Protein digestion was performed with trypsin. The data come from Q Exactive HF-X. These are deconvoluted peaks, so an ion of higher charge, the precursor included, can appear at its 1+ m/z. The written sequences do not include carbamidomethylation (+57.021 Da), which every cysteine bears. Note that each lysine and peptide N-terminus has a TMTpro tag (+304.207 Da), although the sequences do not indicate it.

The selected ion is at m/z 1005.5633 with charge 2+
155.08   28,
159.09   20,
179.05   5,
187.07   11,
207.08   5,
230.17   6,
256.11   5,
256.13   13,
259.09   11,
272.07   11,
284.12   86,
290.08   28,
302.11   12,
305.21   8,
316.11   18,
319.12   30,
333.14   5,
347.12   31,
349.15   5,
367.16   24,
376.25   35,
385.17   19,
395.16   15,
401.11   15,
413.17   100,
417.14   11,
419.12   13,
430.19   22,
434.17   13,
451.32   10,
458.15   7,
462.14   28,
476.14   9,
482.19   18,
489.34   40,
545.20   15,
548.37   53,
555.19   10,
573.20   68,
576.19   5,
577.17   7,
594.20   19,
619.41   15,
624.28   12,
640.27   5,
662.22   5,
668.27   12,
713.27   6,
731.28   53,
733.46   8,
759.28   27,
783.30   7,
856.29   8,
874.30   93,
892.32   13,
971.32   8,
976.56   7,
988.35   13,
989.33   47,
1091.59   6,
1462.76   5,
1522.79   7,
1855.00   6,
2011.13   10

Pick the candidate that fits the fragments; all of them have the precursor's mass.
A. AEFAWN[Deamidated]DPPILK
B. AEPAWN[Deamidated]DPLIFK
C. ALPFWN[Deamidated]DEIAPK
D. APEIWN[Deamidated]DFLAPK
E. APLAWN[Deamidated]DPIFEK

Answer: C

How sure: near certain, 98%
Interpreted peaks:
m/z 159.09: Imm-W
m/z 305.21: intact tag
m/z 376.25: b1
m/z 451.32: y1
m/z 489.34: b2
m/z 548.37: y2
m/z 619.41: y3
m/z 733.46: b4
m/z 976.56: y6
m/z 1091.59: y7
m/z 1462.76: b10